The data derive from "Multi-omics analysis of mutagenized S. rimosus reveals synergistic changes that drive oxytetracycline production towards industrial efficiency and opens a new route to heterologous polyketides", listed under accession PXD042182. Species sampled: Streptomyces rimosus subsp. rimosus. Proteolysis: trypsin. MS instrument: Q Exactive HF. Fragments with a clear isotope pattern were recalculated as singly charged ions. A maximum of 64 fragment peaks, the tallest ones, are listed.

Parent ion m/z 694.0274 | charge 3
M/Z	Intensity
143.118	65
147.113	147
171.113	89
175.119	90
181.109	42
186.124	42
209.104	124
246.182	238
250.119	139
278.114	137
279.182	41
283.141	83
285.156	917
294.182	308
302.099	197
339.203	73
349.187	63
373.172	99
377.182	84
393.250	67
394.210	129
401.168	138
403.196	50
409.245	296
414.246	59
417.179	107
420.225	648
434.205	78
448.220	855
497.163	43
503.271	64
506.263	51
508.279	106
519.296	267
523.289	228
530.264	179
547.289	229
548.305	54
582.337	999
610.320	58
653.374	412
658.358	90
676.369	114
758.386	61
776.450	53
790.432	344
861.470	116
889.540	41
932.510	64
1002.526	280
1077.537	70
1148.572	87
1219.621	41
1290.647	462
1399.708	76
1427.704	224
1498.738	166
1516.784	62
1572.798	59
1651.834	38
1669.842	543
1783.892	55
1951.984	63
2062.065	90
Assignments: y1 +R at 175.119; y4 +PAA at 414.246; y6 +PA at 582.337; y7 +A at 653.374; y9 +AH at 861.470; y10 +A at 932.510; y17 2+ at 758.386; y18 +G at 1572.798; y19 +P at 1669.842; y20 +N at 1783.892; y22 +PA at 1951.984; b9 at 790.432; b12 +TEG at 1077.537; b13 +A at 1148.572; b14 +A at 1219.621; b15 +A at 1290.647; b16 +H at 1427.704; b17 +A at 1498.738; y19-H2O at 1651.834; b3-H2O at 279.182; b4-NH3 at 394.210; b12-H2O 2+ at 530.264; a16 at 1399.708; int. AH-CO at 181.109; int. AH at 209.104; int. PAN at 283.141
Peptide matches:
* KPANPGPGATEGAAAHAPAPAAR, 99%
Calculated monoisotopic mass: 2079.0610 Da; Mass error: -0.3 ppm; Matched intensity: 41%; Backbone bonds with an ion: 14 of 22; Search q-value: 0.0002; Protein match: Molybdopterin adenylyltransferase (mog, A0ABY3Z554); Position in protein: 79-101; Neutral mass: 2079.060 Da; Stretches of unproven order: P2-A3, P7-A9, T10-G12, P18-A19, P20-A22